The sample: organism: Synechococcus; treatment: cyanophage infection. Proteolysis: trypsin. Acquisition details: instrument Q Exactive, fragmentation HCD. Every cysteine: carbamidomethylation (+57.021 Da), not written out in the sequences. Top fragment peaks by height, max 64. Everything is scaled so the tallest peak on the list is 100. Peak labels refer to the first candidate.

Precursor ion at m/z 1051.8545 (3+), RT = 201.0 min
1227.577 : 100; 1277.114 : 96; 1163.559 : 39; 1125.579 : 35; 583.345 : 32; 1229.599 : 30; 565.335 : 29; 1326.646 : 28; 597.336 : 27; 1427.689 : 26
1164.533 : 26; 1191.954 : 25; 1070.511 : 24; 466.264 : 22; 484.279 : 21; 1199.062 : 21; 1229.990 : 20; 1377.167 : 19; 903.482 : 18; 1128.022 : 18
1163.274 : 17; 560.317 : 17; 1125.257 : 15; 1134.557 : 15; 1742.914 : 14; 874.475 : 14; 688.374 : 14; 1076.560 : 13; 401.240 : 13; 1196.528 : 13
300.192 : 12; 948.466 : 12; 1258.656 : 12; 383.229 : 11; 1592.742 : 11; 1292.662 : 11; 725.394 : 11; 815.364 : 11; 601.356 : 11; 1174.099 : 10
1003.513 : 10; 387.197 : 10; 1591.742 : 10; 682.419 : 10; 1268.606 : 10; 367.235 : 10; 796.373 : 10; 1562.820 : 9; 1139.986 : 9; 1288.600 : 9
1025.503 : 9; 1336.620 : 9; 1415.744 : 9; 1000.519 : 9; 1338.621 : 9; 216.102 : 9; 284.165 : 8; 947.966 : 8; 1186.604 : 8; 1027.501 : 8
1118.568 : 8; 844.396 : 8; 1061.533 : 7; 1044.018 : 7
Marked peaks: {"y5+": 560.317, "y6+": 688.374, "y8+": 874.475, "y9+": 1003.513, "y10+": 1134.557, "y12+": 1336.620, "y15+": 1591.742, "y15++": 796.373, "y17++": 947.966, "y20++": 1070.511, "y21++": 1128.022, "y23++": 1199.062, "y24++": 1227.577, "y25++": 1277.114, "y26++": 1326.646, "y27++": 1377.167, "y28++": 1427.689, "b3+": 300.192, "b4+": 401.240, "b6+": 601.356, "b15+": 1415.744, "b16+": 1562.820, "y25-NH3++": 1268.606, "b4-H2O+": 383.229, "b5-H2O+": 484.279, "b6-H2O+": 583.345, "b7-H2O+": 682.419, "y17++ isotope": 948.466, "y15+ isotope": 1592.742}
Rank 1: SVITTVVGAADSASRFPSASDMESVQGSIQR (confident, 99%)
Monoisotopic mass: 3152.5408 Da
Error: +0.3 ppm
Residues whose order the peaks leave open: S1-I3, S12-S14, P17-A19, S20-D21, S24-V25, G27-R31